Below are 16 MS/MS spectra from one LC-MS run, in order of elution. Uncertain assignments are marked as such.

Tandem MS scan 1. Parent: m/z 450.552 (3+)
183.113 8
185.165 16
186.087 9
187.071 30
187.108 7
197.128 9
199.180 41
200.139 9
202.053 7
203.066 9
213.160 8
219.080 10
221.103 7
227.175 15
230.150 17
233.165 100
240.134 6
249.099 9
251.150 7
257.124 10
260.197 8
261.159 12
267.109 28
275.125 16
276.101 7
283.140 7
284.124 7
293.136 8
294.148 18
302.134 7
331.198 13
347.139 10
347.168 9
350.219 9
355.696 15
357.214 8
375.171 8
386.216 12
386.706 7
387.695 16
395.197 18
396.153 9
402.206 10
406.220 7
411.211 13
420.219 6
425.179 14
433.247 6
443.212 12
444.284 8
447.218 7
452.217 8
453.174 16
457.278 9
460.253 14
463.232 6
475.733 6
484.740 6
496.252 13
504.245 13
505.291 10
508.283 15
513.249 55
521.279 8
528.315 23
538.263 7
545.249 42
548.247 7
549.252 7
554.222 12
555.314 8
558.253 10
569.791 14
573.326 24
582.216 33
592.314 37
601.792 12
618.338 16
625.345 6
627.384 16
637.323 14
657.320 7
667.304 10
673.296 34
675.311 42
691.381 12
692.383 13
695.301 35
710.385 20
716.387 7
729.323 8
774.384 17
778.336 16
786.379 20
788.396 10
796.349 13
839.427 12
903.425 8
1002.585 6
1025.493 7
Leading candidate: FLGEEHEITM[Oxidation]K
Reliability: 0.99
Elemental formula: C59H92N14O20S
Theoretical neutral mass: 1348.6333 Da
Share of listed intensity explained: 36%
Protein match: Thioredoxin (CT1215, Q8KD40)
Peak labels: 230.15 = y2-CH4SO, 233.17 = a2, 261.16 = b2, 294.15 = y2, 331.20 = y3-CH4SO, 355.70 = y6-CH4SO 2+, 387.70 = y6 2+, 395.20 = y3, 396.15 = int. EEH, 420.22 = y7-CH4SO 2+, 443.21 = y7-H2O 2+, 444.28 = y4-CH4SO, 452.22 = y7 2+, 453.17 = int. GEEH, 508.28 = y4, 513.25 = y9-CH4SO 2+, 545.25 = y9 2+, 558.25 = b5-H2O, 569.79 = y10-CH4SO 2+, 573.33 = y5-CH4SO, 601.79 = y10 2+, 637.32 = y5, 710.39 = y6-CH4SO, 774.38 = y6, 839.43 = y7-CH4SO, 903.43 = y7, 1025.49 = y9-CH4SO

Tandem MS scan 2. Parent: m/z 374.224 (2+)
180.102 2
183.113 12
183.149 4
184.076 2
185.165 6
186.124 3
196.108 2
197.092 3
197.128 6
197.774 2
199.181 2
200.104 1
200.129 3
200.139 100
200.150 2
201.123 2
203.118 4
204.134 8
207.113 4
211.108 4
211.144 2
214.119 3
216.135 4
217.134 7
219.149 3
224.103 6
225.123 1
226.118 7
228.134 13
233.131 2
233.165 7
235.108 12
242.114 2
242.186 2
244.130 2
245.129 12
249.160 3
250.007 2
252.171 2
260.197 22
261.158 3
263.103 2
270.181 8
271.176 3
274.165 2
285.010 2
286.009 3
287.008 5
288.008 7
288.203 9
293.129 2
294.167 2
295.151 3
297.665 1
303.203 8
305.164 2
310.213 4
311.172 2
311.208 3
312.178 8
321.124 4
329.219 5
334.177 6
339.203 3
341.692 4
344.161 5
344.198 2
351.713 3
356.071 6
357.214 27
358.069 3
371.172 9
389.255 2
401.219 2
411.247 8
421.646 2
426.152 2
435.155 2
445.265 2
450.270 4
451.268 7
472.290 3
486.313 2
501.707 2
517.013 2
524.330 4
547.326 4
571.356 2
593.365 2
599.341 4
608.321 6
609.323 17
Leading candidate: TVPFVGK
Reliability: 0.90
Elemental formula: C36H58N8O9
Theoretical neutral mass: 746.4327 Da
Share of listed intensity explained: 10%
Protein match: Carbamoyl-phosphate synthase, large subunit (carB2, Q8KC34)
Peak labels: 183.11 = b2-H2O, 186.12 = y2-H2O, 201.12 = b2, 204.13 = y2, 270.18 = a3, 274.17 = y5 2+, 303.20 = y3, 450.27 = y4, 547.33 = y5

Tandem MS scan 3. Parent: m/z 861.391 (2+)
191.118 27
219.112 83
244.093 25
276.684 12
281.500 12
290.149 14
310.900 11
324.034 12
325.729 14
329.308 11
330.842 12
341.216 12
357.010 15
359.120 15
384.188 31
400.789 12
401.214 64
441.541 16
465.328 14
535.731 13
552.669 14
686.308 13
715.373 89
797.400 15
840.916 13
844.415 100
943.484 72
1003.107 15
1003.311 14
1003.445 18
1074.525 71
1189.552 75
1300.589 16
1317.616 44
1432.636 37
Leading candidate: FAADQDMVEGSGLPER
Reliability: 0.99
Elemental formula: C72H112N20O27S
Theoretical neutral mass: 1720.7726 Da
Share of listed intensity explained: 74%
Protein match: Glutamate synthase, small subunit, putative (CT0282, Q8KFP0)
Peak labels: 191.12 = a2, 219.11 = b2, 244.09 = int. DQ, 290.15 = b3, 359.12 = int. DQD, 384.19 = y3-NH3, 401.21 = y3, 715.37 = y7, 844.42 = y8, 943.48 = y9, 1074.53 = y10, 1189.55 = y11, 1300.59 = y12-NH3, 1317.62 = y12, 1432.64 = y13

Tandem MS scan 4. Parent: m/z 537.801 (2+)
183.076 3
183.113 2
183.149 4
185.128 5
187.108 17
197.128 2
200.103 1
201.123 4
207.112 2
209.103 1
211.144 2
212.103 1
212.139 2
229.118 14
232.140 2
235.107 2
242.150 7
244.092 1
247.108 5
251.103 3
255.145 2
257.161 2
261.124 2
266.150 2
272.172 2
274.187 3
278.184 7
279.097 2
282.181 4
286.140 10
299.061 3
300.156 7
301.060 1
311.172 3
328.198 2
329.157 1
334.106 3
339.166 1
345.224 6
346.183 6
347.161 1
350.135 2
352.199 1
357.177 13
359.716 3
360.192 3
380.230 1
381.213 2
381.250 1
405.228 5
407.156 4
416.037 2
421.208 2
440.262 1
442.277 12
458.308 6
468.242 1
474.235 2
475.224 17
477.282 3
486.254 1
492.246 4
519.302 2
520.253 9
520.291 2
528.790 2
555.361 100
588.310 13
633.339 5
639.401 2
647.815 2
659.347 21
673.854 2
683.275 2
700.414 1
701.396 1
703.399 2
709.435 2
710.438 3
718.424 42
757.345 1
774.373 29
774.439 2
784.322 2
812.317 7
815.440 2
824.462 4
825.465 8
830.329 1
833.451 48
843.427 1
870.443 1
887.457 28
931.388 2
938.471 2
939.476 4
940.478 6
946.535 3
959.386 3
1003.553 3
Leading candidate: AGLDYPIAVR
Reliability: 0.99
Elemental formula: C49H79N13O14
Theoretical neutral mass: 1073.5869 Da
Share of listed intensity explained: 50%
Protein match: 4-hydroxy-3-methylbut-2-en-1-yl diphosphate synthase (flavodoxin) (ispG, Q8KG23)
Peak labels: 183.15 = int. PI-CO, 185.13 = int. IA, 201.12 = int. LD-CO, 211.14 = int. PI, 229.12 = int. LD, 242.15 = b3, 251.10 = int. DY-CO, 257.16 = y2-NH3, 261.12 = int. YP, 274.19 = y2, 278.18 = y5 2+, 279.10 = int. DY, 282.18 = int. PIA, 286.14 = int. GLD, 328.20 = y3-NH3, 339.17 = b4-H2O, 345.22 = y3, 357.18 = b4, 359.72 = y6 2+, 381.25 = int. PIAV, 458.31 = y4, 528.79 = precursor-H2O 2+, 555.36 = y5, 701.40 = y6-NH3, 718.42 = y6, 815.44 = y7-H2O, 833.45 = y7, 946.54 = y8, 1003.55 = y9

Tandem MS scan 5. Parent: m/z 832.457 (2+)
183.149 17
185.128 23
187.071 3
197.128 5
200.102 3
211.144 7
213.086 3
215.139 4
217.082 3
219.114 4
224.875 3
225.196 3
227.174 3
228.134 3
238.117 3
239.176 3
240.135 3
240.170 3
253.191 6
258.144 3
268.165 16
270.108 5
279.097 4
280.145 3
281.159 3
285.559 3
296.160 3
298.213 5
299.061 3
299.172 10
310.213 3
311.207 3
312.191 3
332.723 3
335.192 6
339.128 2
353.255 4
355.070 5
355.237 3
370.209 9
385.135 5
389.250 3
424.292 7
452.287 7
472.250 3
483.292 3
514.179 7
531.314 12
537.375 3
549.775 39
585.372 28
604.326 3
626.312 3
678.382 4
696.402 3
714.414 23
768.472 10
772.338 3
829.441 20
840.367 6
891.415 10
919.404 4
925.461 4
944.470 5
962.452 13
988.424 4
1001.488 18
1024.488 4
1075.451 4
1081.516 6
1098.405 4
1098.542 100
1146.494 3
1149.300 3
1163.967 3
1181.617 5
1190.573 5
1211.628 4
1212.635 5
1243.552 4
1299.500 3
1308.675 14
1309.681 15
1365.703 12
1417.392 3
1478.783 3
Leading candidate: ALLGPLPGDDEPVLTR at M+1
Reliability: 0.90
Elemental formula: C74H123N19O24
Theoretical neutral mass: 1661.8988 Da
Share of listed intensity explained: 64%
Peak labels: 183.15 = int. PL-CO, 185.13 = b2, 197.13 = int. PV, 211.14 = int. PL, 215.14 = int. LT, 227.17 = int. LL, 268.17 = int. LGP, 270.11 = int. PGD, 298.21 = b3, 310.21 = int. PVL, 355.24 = b4, 385.14 = int. PGDD, 389.25 = y3, 424.29 = a5, 452.29 = b5, 514.18 = int. PGDDE, 549.78 = y10 2+, 585.37 = y5, 696.40 = y6-H2O, 714.41 = y6, 829.44 = y7, 944.47 = y8, 1001.49 = y9, 1081.52 = y10-NH3, 1098.54 = y10, 1211.63 = y11, 1212.64 = y11 iso1, 1308.68 = y12, 1309.68 = y12 iso1, 1365.70 = y13, 1478.78 = y14
Probably co-isolated: GGLGDGHVM[Oxidation]IALDPASSEFYDAEK, charge 3, m/z 832.39; its peaks: 228.13 = b3, 840.37 = b9, 988.42 = y8, 1024.49 = b11, 1075.45 = y9, 1146.49 = y10, 1243.55 = y11

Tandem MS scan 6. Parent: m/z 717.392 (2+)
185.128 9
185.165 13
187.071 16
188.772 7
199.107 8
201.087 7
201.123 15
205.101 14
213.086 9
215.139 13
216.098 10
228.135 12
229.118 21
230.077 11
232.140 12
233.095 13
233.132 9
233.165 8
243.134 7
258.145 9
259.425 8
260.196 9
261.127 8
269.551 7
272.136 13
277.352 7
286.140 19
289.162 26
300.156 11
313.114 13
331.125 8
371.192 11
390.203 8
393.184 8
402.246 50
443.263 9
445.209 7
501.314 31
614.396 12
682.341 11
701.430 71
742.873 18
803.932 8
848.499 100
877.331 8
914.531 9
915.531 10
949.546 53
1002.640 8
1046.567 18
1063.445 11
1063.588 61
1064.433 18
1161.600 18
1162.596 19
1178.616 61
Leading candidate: AALDNTFSLVLNR
Reliability: 0.99
Elemental formula: C63H104N18O20
Theoretical neutral mass: 1432.7674 Da
Share of listed intensity explained: 66%
Protein match: Copper-sensing transcriptional repressor CsoR (CT2050, Q8KAV1)
Peak labels: 185.13 = int. AL, 201.12 = int. SL, 216.10 = int. NT, 228.14 = int. LN, 229.12 = int. LD, 230.08 = int. DN, 272.14 = y2-NH3, 289.16 = y2, 300.16 = int. ALD, 313.11 = int. DNT-H2O, 331.13 = int. DNT, 371.19 = b4, 402.25 = y3, 501.31 = y4, 614.40 = y5, 701.43 = y6, 848.50 = y7, 949.55 = y8, 1046.57 = y9-NH3, 1063.59 = y9, 1161.60 = y10-NH3, 1162.60 = y10-NH3 iso1, 1178.62 = y10

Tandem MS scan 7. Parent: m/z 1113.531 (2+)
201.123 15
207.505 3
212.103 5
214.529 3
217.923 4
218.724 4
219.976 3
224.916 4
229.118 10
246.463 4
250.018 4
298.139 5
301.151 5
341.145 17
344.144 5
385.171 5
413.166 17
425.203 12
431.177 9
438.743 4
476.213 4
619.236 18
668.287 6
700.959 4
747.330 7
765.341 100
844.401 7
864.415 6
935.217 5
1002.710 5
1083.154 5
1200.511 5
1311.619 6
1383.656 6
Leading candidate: DIDSISNVAAQFTVPNEYDK
Reliability: 0.90
Elemental formula: C97H148N24O36
Theoretical neutral mass: 2225.0488 Da
Share of listed intensity explained: 77%
Protein match: Peptidase, M16 family (CT1548, Q8KC77)
Peak labels: 201.12 = a2, 212.10 = int. PN, 229.12 = b2, 301.15 = int. SNV, 341.15 = int. PNE, 344.14 = b3, 413.17 = b4-H2O, 425.20 = y3, 431.18 = b4, 619.24 = int. PNEYD, 668.29 = y5, 747.33 = y6-H2O, 765.34 = y6, 844.40 = b8, 864.42 = y7, 1311.62 = y11

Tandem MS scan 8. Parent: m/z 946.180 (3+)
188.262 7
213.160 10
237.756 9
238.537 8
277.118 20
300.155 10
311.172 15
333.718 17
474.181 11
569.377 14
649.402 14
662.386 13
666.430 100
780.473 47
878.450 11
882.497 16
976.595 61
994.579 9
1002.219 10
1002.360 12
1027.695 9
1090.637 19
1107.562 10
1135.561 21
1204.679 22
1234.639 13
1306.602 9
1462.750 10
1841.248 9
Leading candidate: KYGITVTDQEVLDAVNNPVNPPAIIR
Reliability: 0.90
Elemental formula: C126H206N34O40
Theoretical neutral mass: 2835.5131 Da
Share of listed intensity explained: 76%
Protein match: Peptidyl-prolyl cis-trans isomerase, PpiC-type (CT0203, Q8KFW7)
Peak labels: 213.16 = int. VL, 300.16 = int. LDA, 311.17 = int. NPV, 333.72 = y6 2+, 474.18 = int. TDQE, 569.38 = y5, 649.40 = y6-NH3, 662.39 = b6, 666.43 = y6, 780.47 = y7, 976.60 = y9, 1090.64 = y10, 1107.56 = a10, 1135.56 = b10, 1204.68 = y11, 1234.64 = b11, 1462.75 = b13

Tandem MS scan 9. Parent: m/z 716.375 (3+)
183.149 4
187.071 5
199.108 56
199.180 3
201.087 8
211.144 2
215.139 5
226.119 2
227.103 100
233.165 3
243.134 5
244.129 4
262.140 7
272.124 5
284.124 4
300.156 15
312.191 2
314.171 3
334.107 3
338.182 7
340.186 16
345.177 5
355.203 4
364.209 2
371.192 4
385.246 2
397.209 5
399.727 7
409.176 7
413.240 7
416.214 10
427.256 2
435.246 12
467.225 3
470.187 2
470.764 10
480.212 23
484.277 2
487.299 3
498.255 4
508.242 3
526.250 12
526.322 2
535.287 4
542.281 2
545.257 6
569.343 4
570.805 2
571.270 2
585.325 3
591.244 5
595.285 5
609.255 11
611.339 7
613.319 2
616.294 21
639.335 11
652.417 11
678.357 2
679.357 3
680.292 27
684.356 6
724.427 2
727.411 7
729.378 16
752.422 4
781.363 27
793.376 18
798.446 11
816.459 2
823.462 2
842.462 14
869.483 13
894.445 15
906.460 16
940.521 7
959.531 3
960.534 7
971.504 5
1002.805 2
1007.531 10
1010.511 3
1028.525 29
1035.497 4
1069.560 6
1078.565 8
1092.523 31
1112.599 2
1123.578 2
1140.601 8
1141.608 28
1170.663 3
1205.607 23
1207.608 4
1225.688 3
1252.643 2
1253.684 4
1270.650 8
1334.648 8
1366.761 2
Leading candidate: RIEAVTGAAAEALLWQEYR
Reliability: 0.90
Elemental formula: C96H151N27O29
Theoretical neutral mass: 2146.1171 Da
Share of listed intensity explained: 25%
Protein match: Alanine--tRNA ligase (alaS, Q8KG04)
Peak labels: 272.12 = int. AAE, 300.16 = int. EAV, 314.17 = int. IEA, 338.18 = y2, 355.20 = b7-H2O 2+, 364.21 = b7 2+, 399.73 = b8 2+, 413.24 = int. IEAV, 427.26 = int. EALL, 435.25 = b9 2+, 467.23 = y3, 470.76 = b10 2+, 535.29 = b11 2+, 569.34 = b5, 570.81 = b12 2+, 595.29 = y4, 727.41 = b7, 781.36 = y5, 798.45 = b8, 869.48 = b9, 894.45 = y6, 940.52 = b10, 1007.53 = y7, 1069.56 = b11, 1078.57 = y8, 1112.60 = a12, 1123.58 = b12-NH3, 1140.60 = b12, 1207.61 = y9, 1225.69 = a13, 1253.68 = b13, 1366.76 = b14

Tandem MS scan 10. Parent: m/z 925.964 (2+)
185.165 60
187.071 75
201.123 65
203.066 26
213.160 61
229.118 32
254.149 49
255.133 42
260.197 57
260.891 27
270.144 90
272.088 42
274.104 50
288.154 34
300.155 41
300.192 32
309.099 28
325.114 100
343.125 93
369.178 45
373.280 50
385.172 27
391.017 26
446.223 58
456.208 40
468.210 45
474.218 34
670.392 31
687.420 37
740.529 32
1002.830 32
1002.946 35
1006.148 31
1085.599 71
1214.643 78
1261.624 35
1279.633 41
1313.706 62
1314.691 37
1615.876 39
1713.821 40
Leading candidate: ADSSLVESM[Oxidation]LDQWILK
Reliability: 0.90
Elemental formula: C81H131N19O28S
Theoretical neutral mass: 1849.9132 Da
Share of listed intensity explained: 46%
Protein match: Transcriptional regulator HTH-type FeoC domain-containing protein (CT1741, Q8KBP4)
Peak labels: 187.07 = b2, 260.20 = y2, 270.14 = int. SSL-H2O, 274.10 = b3, 288.15 = int. SSL, 300.19 = int. SLV, 343.13 = b4-H2O, 373.28 = y3, 446.22 = a5, 456.21 = b5-H2O, 474.22 = b5, 670.39 = y5-NH3, 687.42 = y5, 1085.60 = y9-CH4SO, 1214.64 = y10-CH4SO, 1313.71 = y11-CH4SO

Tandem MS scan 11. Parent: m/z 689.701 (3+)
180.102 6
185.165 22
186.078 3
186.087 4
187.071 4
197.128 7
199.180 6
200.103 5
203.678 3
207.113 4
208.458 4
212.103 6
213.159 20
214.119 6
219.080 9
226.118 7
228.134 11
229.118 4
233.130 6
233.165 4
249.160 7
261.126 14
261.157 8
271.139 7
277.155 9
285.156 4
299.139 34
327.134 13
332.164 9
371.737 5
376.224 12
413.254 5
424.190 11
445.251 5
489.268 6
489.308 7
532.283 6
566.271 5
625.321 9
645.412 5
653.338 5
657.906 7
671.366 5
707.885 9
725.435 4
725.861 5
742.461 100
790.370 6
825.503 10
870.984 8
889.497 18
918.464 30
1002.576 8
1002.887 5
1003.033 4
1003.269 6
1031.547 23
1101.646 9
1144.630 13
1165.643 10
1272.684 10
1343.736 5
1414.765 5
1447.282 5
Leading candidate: YYLNVAAQLIGLTDRDNK
Reliability: 0.99
Elemental formula: C92H147N25O29
Theoretical neutral mass: 2066.0797 Da
Share of listed intensity explained: 29%
Protein match: Penicillin-binding protein 3 (ftsI, Q8KGC8)
Peak labels: 261.16 = y2, 271.14 = int. AAQ, 285.16 = int. NVA, 299.14 = a2, 327.13 = b2, 532.28 = y4, 653.34 = b5, 707.89 = y13 2+, 870.98 = y16 2+, 918.46 = y8, 1031.55 = y9, 1144.63 = y10, 1272.68 = y11, 1343.74 = y12, 1414.77 = y13
Probably co-isolated: LVYLM[Oxidation]PPFIIR, charge 2, m/z 689.40; its peaks: 213.16 = b2, 376.22 = b3, 489.31 = b4, 645.41 = y5, 742.46 = y6, 889.50 = y7, 1002.58 = y8, 1165.64 = y9

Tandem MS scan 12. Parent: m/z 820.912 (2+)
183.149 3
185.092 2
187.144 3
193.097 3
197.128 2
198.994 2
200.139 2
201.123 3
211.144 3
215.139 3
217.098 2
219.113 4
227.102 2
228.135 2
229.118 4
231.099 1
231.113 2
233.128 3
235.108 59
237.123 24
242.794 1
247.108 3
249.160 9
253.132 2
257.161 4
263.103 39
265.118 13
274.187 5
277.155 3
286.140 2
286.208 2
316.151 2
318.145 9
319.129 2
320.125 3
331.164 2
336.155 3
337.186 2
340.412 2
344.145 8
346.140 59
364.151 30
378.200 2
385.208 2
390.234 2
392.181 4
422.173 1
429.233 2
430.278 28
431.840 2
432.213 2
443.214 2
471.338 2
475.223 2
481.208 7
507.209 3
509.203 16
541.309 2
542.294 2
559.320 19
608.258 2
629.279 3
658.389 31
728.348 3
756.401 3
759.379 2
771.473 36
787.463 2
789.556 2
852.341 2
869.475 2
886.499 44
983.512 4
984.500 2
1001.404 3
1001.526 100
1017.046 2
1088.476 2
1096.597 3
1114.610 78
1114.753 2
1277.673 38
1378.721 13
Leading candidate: DFTYIDDIVEGVVR
Reliability: 0.99
Elemental formula: C74H113N17O25
Theoretical neutral mass: 1639.8094 Da
Share of listed intensity explained: 87%
Protein match: NAD-dependent epimerase/dehydratase family protein (CT0230, Q8KFU2)
Peak labels: 201.12 = int. ID-CO, 229.12 = int. ID, 235.11 = a2, 237.12 = int. TY-CO, 247.11 = int. TY-H2O, 249.16 = int. YI-CO, 257.16 = y2-NH3, 263.10 = b2, 265.12 = int. TY, 274.19 = y2, 277.16 = int. YI, 286.14 = int. VEG, 336.16 = a3, 344.15 = int. IDD, 346.14 = b3-H2O, 364.15 = b3, 378.20 = int. TYI, 385.21 = int. VEGV, 392.18 = int. YID, 430.28 = y4, 443.21 = int. DDIV, 507.21 = int. YIDD, 509.20 = b4-H2O, 541.31 = y5-H2O, 542.29 = y5-NH3, 559.32 = y5, 658.39 = y6, 771.47 = y7, 852.34 = b7-H2O, 869.48 = y8-NH3, 886.50 = y8, 983.51 = y9-H2O, 984.50 = y9-NH3, 1001.53 = y9, 1096.60 = y10-H2O, 1114.61 = y10, 1277.67 = y11, 1378.72 = y12

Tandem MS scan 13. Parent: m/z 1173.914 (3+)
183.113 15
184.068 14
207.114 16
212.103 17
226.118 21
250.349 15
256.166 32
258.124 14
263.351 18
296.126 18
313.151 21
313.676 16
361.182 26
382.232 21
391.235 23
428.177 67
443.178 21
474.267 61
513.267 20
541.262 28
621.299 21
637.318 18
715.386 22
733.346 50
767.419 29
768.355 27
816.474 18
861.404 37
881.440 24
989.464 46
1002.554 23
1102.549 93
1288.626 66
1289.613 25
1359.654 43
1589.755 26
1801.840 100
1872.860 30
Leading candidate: AIAYSDFIPNTDLLLAPDTEAWLQQGSDLGER
Reliability: 0.90
Elemental formula: C157H239N39O53
Theoretical neutral mass: 3518.7205 Da
Share of listed intensity explained: 70%
Protein match: Glycosyltransferase (CT1415, Q8KCK0)
Peak labels: 212.10 = int. PN, 256.17 = b3, 258.12 = int. AW, 313.15 = int. PNT, 361.18 = y3, 428.18 = int. PNTD, 443.18 = int. PDTE, 474.27 = y4, 541.26 = int. PNTDL, 733.35 = y7, 768.36 = b7, 861.40 = y8, 881.44 = b8, 989.46 = y9, 1102.55 = y10, 1288.63 = y11, 1359.65 = y12, 1589.76 = y14, 1801.84 = y16, 1872.86 = y17

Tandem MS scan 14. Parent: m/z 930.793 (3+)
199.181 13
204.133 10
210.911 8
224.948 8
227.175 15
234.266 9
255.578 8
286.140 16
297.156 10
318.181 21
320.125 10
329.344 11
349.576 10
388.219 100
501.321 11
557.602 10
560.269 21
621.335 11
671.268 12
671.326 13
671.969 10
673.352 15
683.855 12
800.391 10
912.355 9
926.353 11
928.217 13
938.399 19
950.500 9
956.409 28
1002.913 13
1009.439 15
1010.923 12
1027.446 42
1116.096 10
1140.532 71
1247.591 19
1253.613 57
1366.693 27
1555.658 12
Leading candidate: EFQDLGHEAILIIGDFTAM[Oxidation]IGDPSGK
Reliability: 0.90
Elemental formula: C124H192N30O41S
Theoretical neutral mass: 2789.3582 Da
Share of listed intensity explained: 66%
Protein match: Tyrosine--tRNA ligase (tyrS, Q8KEW9)
Peak labels: 199.18 = int. IL-CO, 204.13 = y2, 227.18 = int. IL, 286.14 = int. DLG, 320.13 = int. GDF, 388.22 = y4, 560.27 = y6, 673.35 = y7, 683.86 = b12 2+, 938.40 = b8-H2O, 956.41 = b8, 1009.44 = b9-H2O, 1027.45 = b9, 1140.53 = b10, 1247.59 = y13-CH4SO, 1253.61 = b11, 1366.69 = b12

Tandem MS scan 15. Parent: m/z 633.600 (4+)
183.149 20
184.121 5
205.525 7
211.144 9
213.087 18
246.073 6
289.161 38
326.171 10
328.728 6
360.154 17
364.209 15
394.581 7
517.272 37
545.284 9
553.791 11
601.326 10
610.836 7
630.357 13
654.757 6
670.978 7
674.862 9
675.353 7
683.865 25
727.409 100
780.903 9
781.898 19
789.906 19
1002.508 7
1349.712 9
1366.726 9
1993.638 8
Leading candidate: QNVLHYLHTIFPDILPILDNR
Reliability: 0.90
Elemental formula: C118H183N31O31
Theoretical neutral mass: 2530.3696 Da
Share of listed intensity explained: 78%
Protein match: Phosphoenolpyruvate carboxylase (ppc, Q8KBZ2)
Peak labels: 183.15 = int. LP-CO, 211.14 = int. LP, 213.09 = int. PD, 289.16 = y2, 326.17 = int. PDI, 360.15 = int. FPD, 364.21 = y6 2+, 517.27 = y4, 553.79 = b9 2+, 601.33 = b10-H2O 2+, 630.36 = y5, 674.86 = b11-H2O 2+, 675.35 = b11-NH3 2+, 683.87 = b11 2+, 727.41 = y6, 780.90 = b13-H2O 2+, 789.91 = b13 2+, 1366.73 = b11

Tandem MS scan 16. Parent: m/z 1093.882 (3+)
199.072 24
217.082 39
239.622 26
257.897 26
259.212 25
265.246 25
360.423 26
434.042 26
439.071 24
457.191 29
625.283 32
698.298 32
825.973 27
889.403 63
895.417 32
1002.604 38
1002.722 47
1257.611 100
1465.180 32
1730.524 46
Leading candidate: [Gln->pyro-Glu]-QISEEQLTINIVGILASDDPASITYADYTR
Reliability: 0.60
Other candidates: anything else (prob. 0.40)
Peak labels: 625.28 = y5, 698.30 = b6, 889.40 = y7, 895.42 = b8-NH3, 1257.61 = y11

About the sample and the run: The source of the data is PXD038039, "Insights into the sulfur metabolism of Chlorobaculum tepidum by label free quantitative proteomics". The biological material was derived from Chlorobaculum tepidum TLS. Sample conditions: material: whole cell lysate; time: 40 hours post incubation. Digestion of the proteins employed trypsin. MS/MS fragmentation: HCD.